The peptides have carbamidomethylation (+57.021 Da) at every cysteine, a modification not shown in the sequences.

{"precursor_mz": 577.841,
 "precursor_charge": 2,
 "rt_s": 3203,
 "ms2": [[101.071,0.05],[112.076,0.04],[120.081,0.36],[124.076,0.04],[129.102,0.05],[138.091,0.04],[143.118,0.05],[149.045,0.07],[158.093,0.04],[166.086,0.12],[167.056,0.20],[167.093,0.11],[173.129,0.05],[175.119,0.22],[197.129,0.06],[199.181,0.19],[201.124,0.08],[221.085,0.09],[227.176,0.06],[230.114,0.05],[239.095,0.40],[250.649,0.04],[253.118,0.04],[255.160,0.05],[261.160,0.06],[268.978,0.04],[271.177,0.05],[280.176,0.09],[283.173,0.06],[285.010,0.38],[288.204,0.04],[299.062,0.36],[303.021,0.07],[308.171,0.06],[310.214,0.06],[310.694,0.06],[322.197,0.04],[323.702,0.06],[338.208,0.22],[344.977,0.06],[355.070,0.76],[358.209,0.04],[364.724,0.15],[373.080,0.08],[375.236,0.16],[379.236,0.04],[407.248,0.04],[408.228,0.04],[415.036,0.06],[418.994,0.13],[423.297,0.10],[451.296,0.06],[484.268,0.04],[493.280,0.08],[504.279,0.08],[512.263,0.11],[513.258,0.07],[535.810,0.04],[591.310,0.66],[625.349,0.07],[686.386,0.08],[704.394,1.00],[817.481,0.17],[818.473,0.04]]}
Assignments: y_1 175.119; y_2 288.204; y_3 375.236; y_4 504.279; y_5 591.310; y_6 704.394; y_7 817.481; b_3 338.208; b_4 451.296; y_1-NH3 158.093; y_2-NH3 271.177; y_3-NH3 358.209; y_6-H2O 686.386; a_2 197.129; a_3 310.214; a_4 423.297; immonium Q 101.071
Proposed peptides:
1. (-17.03)-QLLILSESIR, fairly high
2. (-17.03)-QLLLLSESIR, very low
Modified residues: cyclisation to pyroglutamate on the N-terminus
Chemical formula: C52H91N13O16
Share of listed intensity explained: 37%
Observed mass: 1153.667 Da

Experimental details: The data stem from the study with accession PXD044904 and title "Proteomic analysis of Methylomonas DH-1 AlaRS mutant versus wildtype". This sample is of Methylomonas sp. origin. The study asks why a single-point mutation (L219M) in alanyl-tRNA synthetase raises lactate tolerance in the methanotroph Methylomonas sp. DH-1. Whole-cell proteomes of strains carrying wild-type AlaRS or AlaRS L219M were compared under normal growth and lactate stress. The sample: strain: DH-1; material: cells; medium: nitrate mineral salts medium with 20% methane. Protease for the digest: trypsin. Acquisition details: instrument Q Exactive Plus, fragmentation HCD.